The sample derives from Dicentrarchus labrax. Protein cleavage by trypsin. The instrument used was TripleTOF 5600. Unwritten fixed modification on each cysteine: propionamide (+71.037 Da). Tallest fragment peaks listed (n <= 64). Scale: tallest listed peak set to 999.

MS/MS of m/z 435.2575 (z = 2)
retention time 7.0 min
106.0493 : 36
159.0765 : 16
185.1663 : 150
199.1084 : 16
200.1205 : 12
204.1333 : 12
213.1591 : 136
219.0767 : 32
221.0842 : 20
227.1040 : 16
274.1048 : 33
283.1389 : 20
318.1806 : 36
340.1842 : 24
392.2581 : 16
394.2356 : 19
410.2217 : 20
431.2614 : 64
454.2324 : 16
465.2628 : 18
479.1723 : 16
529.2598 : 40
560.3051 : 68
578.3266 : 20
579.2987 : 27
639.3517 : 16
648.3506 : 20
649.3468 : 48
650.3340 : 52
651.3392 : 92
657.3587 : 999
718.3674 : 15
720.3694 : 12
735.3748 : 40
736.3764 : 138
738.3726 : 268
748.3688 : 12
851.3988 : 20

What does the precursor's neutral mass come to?
M = (m/z − 1.00728) × 2 = 868.500 Da.

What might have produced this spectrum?
VIPELNGK
Estimated probability: 99%

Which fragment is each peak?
[(185.1663, "a2"), (199.1084, "int(PE-CO)"), (204.1333, "y2"), (213.1591, "b2"), (227.1040, "int(PE)"), (318.1806, "y3"), (340.1842, "int(IPE)"), (431.2614, "y4"), (454.2324, "int(PELN)"), (560.3051, "y5"), (639.3517, "y6-H2O"), (649.3468, "b6-NH3"), (657.3587, "y6")]

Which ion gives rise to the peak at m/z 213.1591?
m/z 213.1591 corresponds to b2, i.e. the first 2 residues (VI), charge 1+.